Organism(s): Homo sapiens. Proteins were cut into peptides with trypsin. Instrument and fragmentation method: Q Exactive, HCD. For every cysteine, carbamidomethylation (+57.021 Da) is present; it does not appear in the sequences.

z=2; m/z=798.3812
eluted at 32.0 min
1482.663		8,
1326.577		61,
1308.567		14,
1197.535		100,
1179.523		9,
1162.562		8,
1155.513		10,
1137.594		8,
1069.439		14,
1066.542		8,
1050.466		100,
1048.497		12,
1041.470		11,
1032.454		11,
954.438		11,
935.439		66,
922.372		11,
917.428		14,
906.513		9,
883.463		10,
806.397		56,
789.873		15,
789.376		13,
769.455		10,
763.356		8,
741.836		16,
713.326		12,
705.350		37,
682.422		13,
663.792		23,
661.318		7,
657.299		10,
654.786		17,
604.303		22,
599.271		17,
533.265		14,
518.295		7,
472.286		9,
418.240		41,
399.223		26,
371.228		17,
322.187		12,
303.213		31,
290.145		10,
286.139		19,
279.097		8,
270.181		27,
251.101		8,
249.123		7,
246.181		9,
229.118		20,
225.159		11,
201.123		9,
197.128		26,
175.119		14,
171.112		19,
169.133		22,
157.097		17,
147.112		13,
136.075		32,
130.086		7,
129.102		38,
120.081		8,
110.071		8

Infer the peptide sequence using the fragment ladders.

Precursor m/z = 798.3812, charge = 2+, neutral mass = 1594.748 Da.

y ladder from the C-terminus, baseline water + proton = 19.018:
y1 147.112: +128.094 = K
y2 303.213: +156.101 = R
y3 418.240: +115.027 = D
y4 533.265: +115.025 = D
y5 604.303: +71.038 = A
y6 705.350: +101.047 = T
y7 806.397: +101.047 = T
y8 935.439: +129.042 = E
y9 1050.466: +115.027 = D
y10 1197.535: +147.069 = F
y11 1326.577: +129.042 = E
y ion 1482.663: +156.086 = perhaps R, or G + V (order unknown)
Whole peptide (MH+) minus the last y ion: 113.09 = L/I

Beginning at a proton (1.007), read the b ions from the N-terminus:
b2 171.112: +170.105 = perhaps A + V, or G + L/I (order unknown)
b3 270.181: +99.069 = V
b4 399.223: +129.042 = E
b6 661.318: +262.095 = perhaps D + F, or M + M (order unknown)

Given the precursor mass, the b ion at 171.112 and the y ion at 1482.663 break bonds that are 57.01 apart: G

The match is LGVEFDETTADDRK (calculated mass 1594.747 Da). The masses do not tell L from I, so that choice is not read from the ladders.

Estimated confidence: 99%
Fragment ions: Imm-F at 120.08, y1-H2O at 129.10, y1-NH3 at 130.09, y1 at 147.11, internal GV at 157.10, b2 at 171.11, internal VE-CO at 201.12, internal VE at 229.12, b3 at 270.18, internal GVE at 286.14, y2 at 303.21, a4 at 371.23, b4 at 399.22, y3 at 418.24, y4 at 533.27, y10++ at 599.27, y5 at 604.30, y11-H2O++ at 654.79, b6 at 661.32, y11++ at 663.79, y6 at 705.35, y12++ at 713.33, y13++ at 741.84, p-H2O++ at 789.38, p-NH3++ at 789.87, y7 at 806.40, y8-H2O at 917.43, y8 at 935.44, y9-H2O at 1032.45, y9 at 1050.47, y10-H2O at 1179.52, y10 at 1197.54, y11-H2O at 1308.57, y11 at 1326.58, y13 at 1482.66